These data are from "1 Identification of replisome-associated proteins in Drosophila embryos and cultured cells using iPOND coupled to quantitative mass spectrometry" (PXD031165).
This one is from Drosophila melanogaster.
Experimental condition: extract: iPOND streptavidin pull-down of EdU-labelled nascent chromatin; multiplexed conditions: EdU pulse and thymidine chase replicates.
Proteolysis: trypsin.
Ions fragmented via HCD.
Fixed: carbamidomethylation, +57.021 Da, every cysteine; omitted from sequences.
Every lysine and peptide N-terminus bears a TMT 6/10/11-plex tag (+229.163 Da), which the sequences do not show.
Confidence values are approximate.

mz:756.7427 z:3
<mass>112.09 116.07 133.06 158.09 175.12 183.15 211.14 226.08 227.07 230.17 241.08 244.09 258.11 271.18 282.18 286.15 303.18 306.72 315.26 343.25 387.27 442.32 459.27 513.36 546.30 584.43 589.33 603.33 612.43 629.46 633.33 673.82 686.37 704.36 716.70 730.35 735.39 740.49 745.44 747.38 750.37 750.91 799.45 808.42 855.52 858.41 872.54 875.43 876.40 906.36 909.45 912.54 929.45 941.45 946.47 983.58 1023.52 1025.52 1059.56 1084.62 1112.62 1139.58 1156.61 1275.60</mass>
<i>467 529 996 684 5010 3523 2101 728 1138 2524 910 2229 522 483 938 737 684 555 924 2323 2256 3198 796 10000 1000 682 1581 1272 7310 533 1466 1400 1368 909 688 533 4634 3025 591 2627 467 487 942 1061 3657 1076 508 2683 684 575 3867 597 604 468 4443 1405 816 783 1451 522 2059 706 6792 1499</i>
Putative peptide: IVAVQDQEPLAQNSSGVQR (99%)
Modified residues: only the fixed ones; Formula: C93[13C]4H163N28[15N]O33; Theoretical neutral mass: 2267.2073 Da; Error: -0.4 ppm; Matched intensity: 70%; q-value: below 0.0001; Species: Drosophila melanogaster; Neutral mass: 2267.206 Da; Residues whose order the peaks leave open: G16-V17
Ion assignments:
R-NH3 immonium	112.09
y1-NH3	158.09
y1	175.12
int PL-CO	183.15
int PL	211.14
cleaved tag	230.17
int QD	244.09
int QE	258.11
int PLA	282.18
y2-NH3	286.15
y2	303.18
a1	315.26
b1	343.25
b2	442.32
y4	459.27
b3	513.36
y5	546.30
a4	584.43
b4	612.43
y6	633.33
y7-NH3	730.35
b5	740.49
y7	747.38
b6	855.52
y8-NH3	858.41
y8	875.43
y9-NH3	929.45
y9	946.47
b7	983.58
y10	1059.56
a8	1084.62
b8	1112.62
y11-NH3	1139.58
y11	1156.61